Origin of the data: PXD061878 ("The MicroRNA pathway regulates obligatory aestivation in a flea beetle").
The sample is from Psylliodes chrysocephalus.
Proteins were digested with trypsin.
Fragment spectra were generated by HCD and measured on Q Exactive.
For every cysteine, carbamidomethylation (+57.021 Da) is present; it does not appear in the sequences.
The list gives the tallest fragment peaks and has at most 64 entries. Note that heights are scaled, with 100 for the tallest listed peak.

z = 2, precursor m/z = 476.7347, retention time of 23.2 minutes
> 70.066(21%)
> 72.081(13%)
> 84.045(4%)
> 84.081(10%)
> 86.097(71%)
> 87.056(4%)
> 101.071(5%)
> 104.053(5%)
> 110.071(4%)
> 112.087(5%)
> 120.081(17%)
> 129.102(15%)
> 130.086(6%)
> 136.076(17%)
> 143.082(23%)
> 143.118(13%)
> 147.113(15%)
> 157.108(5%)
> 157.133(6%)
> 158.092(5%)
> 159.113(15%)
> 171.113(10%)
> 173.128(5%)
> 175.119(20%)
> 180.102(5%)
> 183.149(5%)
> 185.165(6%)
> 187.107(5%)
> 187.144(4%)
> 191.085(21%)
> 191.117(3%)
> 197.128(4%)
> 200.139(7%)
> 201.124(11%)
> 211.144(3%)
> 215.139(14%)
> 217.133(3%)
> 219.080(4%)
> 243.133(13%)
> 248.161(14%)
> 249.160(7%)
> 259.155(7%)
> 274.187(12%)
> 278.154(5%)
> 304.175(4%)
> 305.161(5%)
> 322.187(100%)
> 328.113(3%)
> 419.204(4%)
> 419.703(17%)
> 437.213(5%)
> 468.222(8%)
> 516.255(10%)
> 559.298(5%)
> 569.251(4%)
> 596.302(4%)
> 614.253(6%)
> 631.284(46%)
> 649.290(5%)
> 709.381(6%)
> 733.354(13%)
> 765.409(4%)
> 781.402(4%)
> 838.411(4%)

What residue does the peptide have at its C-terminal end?
Arginine, R.

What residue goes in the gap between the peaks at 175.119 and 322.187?
gap=147.068; residue=phenylalanine (F); residue mass=147.068

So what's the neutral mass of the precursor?
951.455 Da, calculated as (m/z − 1.00728) × 2.

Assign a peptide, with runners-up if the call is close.
RFPDDFR
P(correct): 95%
Could also be: none in contention

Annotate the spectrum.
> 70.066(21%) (imm(P))
> 72.081(13%) (?)
> 84.045(4%) (?)
> 84.081(10%) (?)
> 86.097(71%) (?)
> 87.056(4%) (?)
> 101.071(5%) (?)
> 104.053(5%) (?)
> 110.071(4%) (?)
> 112.087(5%) (imm(R-NH3))
> 120.081(17%) (imm(F))
> 129.102(15%) (?)
> 130.086(6%) (?)
> 136.076(17%) (?)
> 143.082(23%) (?)
> 143.118(13%) (?)
> 147.113(15%) (?)
> 157.108(5%) (y1-H2O+)
> 157.133(6%) (?)
> 158.092(5%) (y1-NH3+)
> 159.113(15%) (?)
> 171.113(10%) (?)
> 173.128(5%) (?)
> 175.119(20%) (y1+)
> 180.102(5%) (?)
> 183.149(5%) (?)
> 185.165(6%) (?)
> 187.107(5%) (?)
> 187.144(4%) (?)
> 191.085(21%) (?)
> 191.117(3%) (?)
> 197.128(4%) (?)
> 200.139(7%) (?)
> 201.124(11%) (?)
> 211.144(3%) (?)
> 215.139(14%) (?)
> 217.133(3%) (?)
> 219.080(4%) (?)
> 243.133(13%) (?)
> 248.161(14%) (?)
> 249.160(7%) (?)
> 259.155(7%) (?)
> 274.187(12%) (?)
> 278.154(5%) (?)
> 304.175(4%) (b2+)
> 305.161(5%) (y2-NH3+)
> 322.187(100%) (y2+)
> 328.113(3%) (int PDD)
> 419.204(4%) (y3-H2O+)
> 419.703(17%) (?)
> 437.213(5%) (y3+)
> 468.222(8%) (precursor-NH3++)
> 516.255(10%) (b4+)
> 559.298(5%) (?)
> 569.251(4%) (?)
> 596.302(4%) (?)
> 614.253(6%) (b5-NH3+)
> 631.284(46%) (b5+)
> 649.290(5%) (y5+)
> 709.381(6%) (?)
> 733.354(13%) (?)
> 765.409(4%) (?)
> 781.402(4%) (?)
> 838.411(4%) (?)

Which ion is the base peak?
The ion observed at m/z 322.187 is y2+. It represents the last 2 residues (FR), charge 1+.

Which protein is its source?
beta-glucosidase (PSYICH_LOCUS11115, A0A9P0CY18), residues 33 to 39.

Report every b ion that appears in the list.
b2, b4 and b5.